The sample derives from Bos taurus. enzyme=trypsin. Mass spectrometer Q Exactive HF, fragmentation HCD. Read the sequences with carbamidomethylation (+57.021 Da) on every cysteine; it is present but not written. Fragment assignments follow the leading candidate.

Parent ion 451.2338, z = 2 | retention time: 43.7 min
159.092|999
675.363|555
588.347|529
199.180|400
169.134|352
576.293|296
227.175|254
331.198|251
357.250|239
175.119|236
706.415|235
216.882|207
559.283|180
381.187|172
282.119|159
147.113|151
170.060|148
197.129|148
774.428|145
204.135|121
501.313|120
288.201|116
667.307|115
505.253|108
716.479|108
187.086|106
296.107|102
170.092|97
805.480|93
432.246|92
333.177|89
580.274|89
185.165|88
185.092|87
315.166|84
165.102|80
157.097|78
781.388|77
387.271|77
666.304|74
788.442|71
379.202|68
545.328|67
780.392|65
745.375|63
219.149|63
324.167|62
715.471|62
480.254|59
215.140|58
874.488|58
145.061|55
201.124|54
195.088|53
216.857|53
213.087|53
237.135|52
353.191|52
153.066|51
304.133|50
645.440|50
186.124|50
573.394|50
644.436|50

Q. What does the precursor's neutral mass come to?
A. The neutral mass is 900.453 Da, from (m/z − 1.00728) × 2.

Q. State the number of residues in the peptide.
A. The peptide has 8 residues.

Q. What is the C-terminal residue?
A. Lysine [K].

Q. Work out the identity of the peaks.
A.
147.113 y1+ +K
331.198 y3+ +PS
745.375 y6+ +WPM
157.097 b2+ +GV
159.092 imm W

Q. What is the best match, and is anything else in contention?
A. {"GVWPMPSK": "90%"}

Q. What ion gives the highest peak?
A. Ion: imm W. m/z: 159.092. Corresponds to the immonium ion of tryptophan.

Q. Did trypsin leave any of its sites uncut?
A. No missed cleavages.

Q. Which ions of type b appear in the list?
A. b2.